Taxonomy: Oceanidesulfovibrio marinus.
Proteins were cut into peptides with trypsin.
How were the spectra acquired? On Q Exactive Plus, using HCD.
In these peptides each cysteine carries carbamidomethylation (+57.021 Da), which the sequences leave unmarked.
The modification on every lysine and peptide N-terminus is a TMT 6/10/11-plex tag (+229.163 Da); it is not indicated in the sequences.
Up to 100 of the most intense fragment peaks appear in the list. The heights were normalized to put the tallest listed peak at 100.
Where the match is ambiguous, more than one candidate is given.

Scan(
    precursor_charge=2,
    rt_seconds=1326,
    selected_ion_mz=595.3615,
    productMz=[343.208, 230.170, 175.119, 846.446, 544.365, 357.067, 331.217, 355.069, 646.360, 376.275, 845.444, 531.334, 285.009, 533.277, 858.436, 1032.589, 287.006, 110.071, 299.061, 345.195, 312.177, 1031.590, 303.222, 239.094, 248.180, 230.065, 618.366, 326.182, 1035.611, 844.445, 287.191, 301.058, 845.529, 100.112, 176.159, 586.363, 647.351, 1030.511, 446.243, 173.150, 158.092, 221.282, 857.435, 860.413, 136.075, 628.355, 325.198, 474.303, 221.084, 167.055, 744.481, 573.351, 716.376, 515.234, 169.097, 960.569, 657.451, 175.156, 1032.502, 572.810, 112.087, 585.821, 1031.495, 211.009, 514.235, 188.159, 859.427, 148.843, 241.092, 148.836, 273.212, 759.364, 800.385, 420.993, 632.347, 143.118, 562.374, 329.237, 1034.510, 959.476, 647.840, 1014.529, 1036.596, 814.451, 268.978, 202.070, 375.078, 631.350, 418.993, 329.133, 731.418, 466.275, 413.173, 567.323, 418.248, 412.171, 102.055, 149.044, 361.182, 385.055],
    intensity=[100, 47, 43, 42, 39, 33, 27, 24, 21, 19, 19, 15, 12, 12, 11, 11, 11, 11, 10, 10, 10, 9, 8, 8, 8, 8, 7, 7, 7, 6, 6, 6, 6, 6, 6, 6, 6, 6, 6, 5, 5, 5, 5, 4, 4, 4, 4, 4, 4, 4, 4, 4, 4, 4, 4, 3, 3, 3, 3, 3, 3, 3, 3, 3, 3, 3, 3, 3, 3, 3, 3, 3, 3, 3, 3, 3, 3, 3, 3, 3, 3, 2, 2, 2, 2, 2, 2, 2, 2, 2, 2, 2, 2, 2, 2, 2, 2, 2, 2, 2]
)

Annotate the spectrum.
y1 = 376.28 | y3 = 544.37 | y4 = 657.45 | y5 = 744.48 | y6 = 845.53 | b1 = 345.20 | b2 = 446.24 | b3 = 533.28 | b4 = 646.36 | b6 = 814.45 | b4-H2O = 628.36 | a2 = 418.25 | a4 = 618.37 | intact tag = 230.17

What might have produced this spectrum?
DTSLPAK
Match confidence: almost certain

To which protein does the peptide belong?
Insulinase family protein (E8L03_07705, A0ABX6NDZ7), residues 486 to 492.